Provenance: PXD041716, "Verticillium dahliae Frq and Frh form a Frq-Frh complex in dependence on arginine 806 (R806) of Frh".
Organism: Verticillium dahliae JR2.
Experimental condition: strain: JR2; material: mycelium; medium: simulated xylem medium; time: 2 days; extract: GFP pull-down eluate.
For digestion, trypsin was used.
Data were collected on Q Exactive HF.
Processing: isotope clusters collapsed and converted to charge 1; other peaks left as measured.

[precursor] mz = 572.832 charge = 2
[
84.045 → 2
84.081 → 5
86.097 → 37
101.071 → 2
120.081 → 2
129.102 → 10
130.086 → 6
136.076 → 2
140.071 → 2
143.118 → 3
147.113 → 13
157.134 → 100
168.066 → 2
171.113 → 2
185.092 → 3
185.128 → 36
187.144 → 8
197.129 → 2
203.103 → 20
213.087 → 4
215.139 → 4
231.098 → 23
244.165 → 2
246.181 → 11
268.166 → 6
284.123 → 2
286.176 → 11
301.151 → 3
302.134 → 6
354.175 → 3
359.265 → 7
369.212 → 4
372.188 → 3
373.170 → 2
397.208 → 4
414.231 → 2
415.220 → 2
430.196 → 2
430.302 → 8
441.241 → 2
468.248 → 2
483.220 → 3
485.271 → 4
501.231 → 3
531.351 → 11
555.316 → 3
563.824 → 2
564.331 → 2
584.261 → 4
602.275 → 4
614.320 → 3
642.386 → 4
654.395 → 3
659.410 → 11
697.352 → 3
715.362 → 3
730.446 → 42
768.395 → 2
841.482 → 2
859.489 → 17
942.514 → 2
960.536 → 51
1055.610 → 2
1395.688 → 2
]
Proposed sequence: AITEAQTAIVK
Confidence: confident
Alternatives: none
PTMs: none | Chemical formula: C50H89N13O17 | Calculated mass: 1143.6499 Da | Backbone bonds with an ion: 9 of 10 | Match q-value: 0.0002 | Neutral mass: 1143.649 Da | Peptide ends: one end was not made by the enzyme | Order taken from the database: A1-I2
Identified fragments:
- immonium E-H2O, 84.045
- immonium K-NH3, 84.081
- immonium L/I, 86.097
- immonium Q, 101.071
- y1-H2O, 129.102
- y1-NH3, 130.086
- y1, 147.113
- a2, 157.134
- b2, 185.128
- IT-CO internal, 187.144
- IT-H2O internal, 197.129
- TE-CO internal, 203.103
- TE-H2O internal, 213.087
- IT internal, 215.139
- TE internal, 231.098
- y2, 246.181
- b3-H2O, 268.166
- TEA-H2O internal, 284.123
- b3, 286.176
- AQT internal, 301.151
- TEA internal, 302.134
- y3, 359.265
- AQTA internal, 372.188
- b4-H2O, 397.208
- b4, 415.220
- TEAQ internal, 430.196
- y4, 430.302
- b5-H2O, 468.248
- y5, 531.351
- p-H2O^2+, 563.824
- b6, 614.320
- y6-NH3, 642.386
- y6, 659.410
- b7-H2O, 697.352
- b7, 715.362
- y7, 730.446
- b8-H2O, 768.395
- y8-H2O, 841.482
- y8, 859.489
- y9, 960.536
- y10-H2O, 1055.610